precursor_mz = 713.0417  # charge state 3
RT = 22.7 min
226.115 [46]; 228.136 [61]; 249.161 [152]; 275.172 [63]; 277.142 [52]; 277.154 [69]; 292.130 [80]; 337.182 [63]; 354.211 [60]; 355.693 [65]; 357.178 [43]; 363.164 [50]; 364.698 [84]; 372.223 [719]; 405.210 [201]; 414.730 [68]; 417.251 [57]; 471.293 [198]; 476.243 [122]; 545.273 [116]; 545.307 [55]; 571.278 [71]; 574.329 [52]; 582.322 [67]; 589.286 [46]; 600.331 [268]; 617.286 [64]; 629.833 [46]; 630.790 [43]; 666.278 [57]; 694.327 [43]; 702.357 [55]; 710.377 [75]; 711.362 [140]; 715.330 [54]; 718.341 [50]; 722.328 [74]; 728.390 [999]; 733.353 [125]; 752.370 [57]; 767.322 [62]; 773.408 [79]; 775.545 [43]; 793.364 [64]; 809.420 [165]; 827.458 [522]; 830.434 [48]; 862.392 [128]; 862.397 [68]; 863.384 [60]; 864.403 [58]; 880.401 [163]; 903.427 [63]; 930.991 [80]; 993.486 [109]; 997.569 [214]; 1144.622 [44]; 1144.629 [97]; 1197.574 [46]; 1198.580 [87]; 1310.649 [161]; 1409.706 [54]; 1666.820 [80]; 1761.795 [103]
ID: IYQASTSELFGLVQEVPQK
Assignment confidence: 0.99
Molecular formula: C97H153N23O31
Monoisotopic mass: 2136.1103 Da
Explained intensity: 74%
Bonds covered: 13 of 18
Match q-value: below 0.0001
Source protein: GDP-mannose 4,6-dehydratase (gmd, B2URI9)
Location: 132-150
Organism: Akkermansia muciniphila
Matched peaks:
a2+ 249.161
y2+ 275.172
b2+ 277.154
int(YQ) 292.130
y3-H2O+ 354.211
y6-H2O++ 355.693
int(VQE) 357.178
int(YQA) 363.164
y6++ 364.698
y3+ 372.223
b3+ 405.210
int(FGLV) 417.251
y4+ 471.293
b4+ 476.243
b5-H2O+ 545.273
y5-H2O+ 582.322
y5+ 600.331
y6-H2O+ 710.377
y6-NH3+ 711.362
y6+ 728.390
b7-H2O+ 733.353
y7+ 827.458
b8-H2O+ 862.392
b8-NH3+ 863.384
b8+ 880.401
y17++ 930.991
b9+ 993.486
y9+ 997.569
y10+ 1144.629
b11+ 1197.574
b12+ 1310.649
b13+ 1409.706
b15+ 1666.820

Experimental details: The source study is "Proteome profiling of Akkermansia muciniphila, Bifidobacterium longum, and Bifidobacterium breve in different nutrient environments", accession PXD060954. Species sampled: Akkermansia muciniphila ATCC BAA-835. The sample: strain: ATCC BAA-835; treatment: monoculture; medium: BHI base medium; material: cell pellet; time: 24 h. Cleavage enzyme: trypsin. Acquisition was done on timsTOF Pro.